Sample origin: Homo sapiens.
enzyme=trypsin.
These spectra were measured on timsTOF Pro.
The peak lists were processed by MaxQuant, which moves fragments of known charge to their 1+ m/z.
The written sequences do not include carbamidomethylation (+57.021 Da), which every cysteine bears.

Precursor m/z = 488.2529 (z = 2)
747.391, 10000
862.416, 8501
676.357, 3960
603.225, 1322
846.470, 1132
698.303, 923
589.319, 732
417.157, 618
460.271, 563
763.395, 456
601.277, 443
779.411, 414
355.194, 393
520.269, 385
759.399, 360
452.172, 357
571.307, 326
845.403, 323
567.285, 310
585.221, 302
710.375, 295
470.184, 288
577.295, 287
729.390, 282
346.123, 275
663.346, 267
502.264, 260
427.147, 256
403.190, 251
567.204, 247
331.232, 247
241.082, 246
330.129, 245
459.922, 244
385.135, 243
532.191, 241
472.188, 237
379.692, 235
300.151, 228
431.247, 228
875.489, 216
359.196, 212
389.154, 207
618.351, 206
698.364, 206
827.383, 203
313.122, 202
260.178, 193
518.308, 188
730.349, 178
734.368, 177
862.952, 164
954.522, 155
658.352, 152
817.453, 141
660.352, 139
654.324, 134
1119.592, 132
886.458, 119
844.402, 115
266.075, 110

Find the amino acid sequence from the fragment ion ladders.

Given a precursor m/z of 488.2529 and a charge of 2+, the neutral mass equals 974.491 Da.

y ions: C-terminus first, starting mass water plus a proton (19.018):
y(n) 331.232: +312.214 = a gap consistent with R + R
y(n) 460.271: +129.039 = E
y(n) 589.319: +129.048 = E
y(n) 676.357: +87.038 = S
y(n) 747.391: +71.034 = A
y(n) 862.416: +115.025 = D
Going from the last y ion to the whole peptide (MH+): 113.08 = L/I

From these steps alone: LDASEE<gap 312.214>. Any L could be I.

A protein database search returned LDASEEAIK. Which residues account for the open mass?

Gap 312.214 -> AIK (312.216)
The whole peptide comes to 974.492 Da, against 974.491 measured.

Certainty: 99%
Annotated peaks: 300.151: b3+ | 330.129: internal-EEA | 331.232: y3+ | 346.123: internal-SEE | 460.271: y4+ | 571.307: y5-H2O+ | 589.319: y5+ | 658.352: y6-H2O+ | 676.357: y6+ | 698.303: b7-H2O+ | 729.390: y7-H2O+ | 730.349: y7-NH3+ | 747.391: y7+ | 844.402: y8-H2O+ | 845.403: y8-NH3+ | 862.416: y8+